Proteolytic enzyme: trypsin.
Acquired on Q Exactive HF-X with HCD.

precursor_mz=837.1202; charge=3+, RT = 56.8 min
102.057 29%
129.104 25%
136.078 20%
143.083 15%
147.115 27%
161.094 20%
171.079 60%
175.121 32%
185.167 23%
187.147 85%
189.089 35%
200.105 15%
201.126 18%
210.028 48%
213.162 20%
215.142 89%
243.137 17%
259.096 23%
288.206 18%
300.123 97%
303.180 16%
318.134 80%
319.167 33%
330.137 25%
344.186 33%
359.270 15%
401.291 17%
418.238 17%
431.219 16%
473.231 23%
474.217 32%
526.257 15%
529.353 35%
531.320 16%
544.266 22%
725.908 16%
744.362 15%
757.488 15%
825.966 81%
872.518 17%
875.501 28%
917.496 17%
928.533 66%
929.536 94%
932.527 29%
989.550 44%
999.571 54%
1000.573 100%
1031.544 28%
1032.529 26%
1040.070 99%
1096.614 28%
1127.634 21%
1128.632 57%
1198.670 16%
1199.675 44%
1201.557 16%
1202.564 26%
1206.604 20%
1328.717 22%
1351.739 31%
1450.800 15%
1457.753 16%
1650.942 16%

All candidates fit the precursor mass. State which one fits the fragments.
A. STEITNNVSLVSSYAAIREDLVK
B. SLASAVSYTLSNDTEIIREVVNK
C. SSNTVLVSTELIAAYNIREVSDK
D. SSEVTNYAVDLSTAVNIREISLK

A: STEITNNVSLVSSYAAIREDLVK. Matched b and y ions: 14 for A, 2 for B, 2 for C and 1 for D.

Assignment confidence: near certain, 99%
Annotation: 1040.070 = y19++ | 300.123 = b3-H2O | 825.966 = y15++ | 318.134 = b3 | 171.079 = b2-H2O | 989.550 = y18++ | 189.089 = b2 | 1351.739 = y12 | 102.057 = imm(E) | 932.527 = y17++ | 875.501 = y16++ | 1096.614 = y20++ | 147.115 = y1 | 129.104 = y1-H2O | 161.094 = a2 | 136.078 = imm(Y) | 725.908 = y13++ | 431.219 = b4 | 1450.800 = y13 | 359.270 = y3
Probable second peptide in the scan: TLEEAQAGDNIGALLR, charge 2, m/z 835.95; its peaks: 175.121 = y1 | 215.142 = b2 | 288.206 = y2 | 344.186 = b3 | 401.291 = y3 | 473.231 = b4 | 529.353 = y5 | 544.266 = b5 | 928.533 = y9 | 999.571 = y10 | 1127.634 = y11 | 1198.670 = y12